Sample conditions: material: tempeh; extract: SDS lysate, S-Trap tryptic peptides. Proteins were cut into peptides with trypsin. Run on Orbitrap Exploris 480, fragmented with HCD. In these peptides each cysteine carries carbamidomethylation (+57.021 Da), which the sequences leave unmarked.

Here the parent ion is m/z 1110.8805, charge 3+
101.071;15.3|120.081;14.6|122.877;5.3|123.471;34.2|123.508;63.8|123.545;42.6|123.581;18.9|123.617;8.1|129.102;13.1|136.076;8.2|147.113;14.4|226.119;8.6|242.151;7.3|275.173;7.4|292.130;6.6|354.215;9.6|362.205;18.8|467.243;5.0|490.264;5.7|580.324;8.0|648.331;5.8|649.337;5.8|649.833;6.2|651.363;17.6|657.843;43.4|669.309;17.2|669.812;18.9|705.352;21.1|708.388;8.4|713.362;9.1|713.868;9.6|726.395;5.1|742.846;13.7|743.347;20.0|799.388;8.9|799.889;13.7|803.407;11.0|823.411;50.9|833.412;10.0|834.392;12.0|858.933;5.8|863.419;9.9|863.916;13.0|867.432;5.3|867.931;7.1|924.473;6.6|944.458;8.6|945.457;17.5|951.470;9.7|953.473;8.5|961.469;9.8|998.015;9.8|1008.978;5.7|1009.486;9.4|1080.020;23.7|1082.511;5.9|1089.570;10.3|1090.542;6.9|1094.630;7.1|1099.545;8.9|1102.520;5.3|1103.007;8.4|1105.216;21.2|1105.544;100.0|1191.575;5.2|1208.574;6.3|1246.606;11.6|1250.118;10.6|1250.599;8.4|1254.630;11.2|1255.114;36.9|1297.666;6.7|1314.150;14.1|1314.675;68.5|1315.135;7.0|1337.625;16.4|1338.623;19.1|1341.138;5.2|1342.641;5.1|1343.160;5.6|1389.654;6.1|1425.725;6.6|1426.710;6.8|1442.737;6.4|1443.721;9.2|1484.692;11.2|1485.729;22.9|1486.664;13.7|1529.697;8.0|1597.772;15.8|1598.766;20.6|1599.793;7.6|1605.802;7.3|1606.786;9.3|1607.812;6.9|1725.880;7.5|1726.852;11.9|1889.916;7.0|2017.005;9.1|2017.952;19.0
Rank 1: RFYLAGN(deam)QEQEFLQYQPQKQQGGTQSQK
Conf.: almost certain, 99%
Close rivals: n/a
Chemical formula: C146H220N42O48
Error: +3.9 ppm
Backbone bonds with an ion: 22 of 27
Measured neutral mass: 3329.620 Da
Order not fixed by the main ion series: R1-Y3, E9-Q10, P17-Q18, G23-T24
Marked peaks: y1 = 147.11 | y2 = 275.17 | y3 = 362.21 | y4 = 490.26 | y6 = 648.33 | y7 = 705.35 | y8 = 833.41 | y9 = 961.47 | y10 = 1089.57 | y12 = 1314.68 | y12(2+) = 657.84 | y13 = 1442.74 | y14 = 1605.80 | y14(2+) = 803.41 | y15(2+) = 867.43 | b3 = 467.24 | b4 = 580.32 | b5 = 651.36 | b6 = 708.39 | b7 = 823.41 | b8 = 951.47 | b10 = 1208.57 | b11 = 1337.63 | b11(2+) = 669.31 | b12 = 1484.69 | b12(2+) = 742.85 | b13 = 1597.77 | b13(2+) = 799.39 | b14(2+) = 863.42 | b16(2+) = 1008.98 | y1-18 = 129.10 | y9-17 = 944.46 | y12-17 = 1297.67 | y12-17(2+) = 649.34 | y13-17 = 1425.73 | y13-17(2+) = 713.36 | y15-17(2+) = 858.93 | prec-17(3+) = 1105.22 | LAG internal = 242.15 | PQK internal = 354.22 | imm(Q) = 101.07 | imm(F) = 120.08 | imm(Y) = 136.08 | y12-17(2+) iso1 = 649.83 | b11(2+) iso1 = 669.81 | y13-17(2+) iso1 = 713.87 | b12(2+) iso1 = 743.35 | b13(2+) iso1 = 799.89 | b14(2+) iso1 = 863.92 | y15(2+) iso1 = 867.93 | b16(2+) iso1 = 1009.49 | b11 iso1 = 1338.62 | b13 iso1 = 1598.77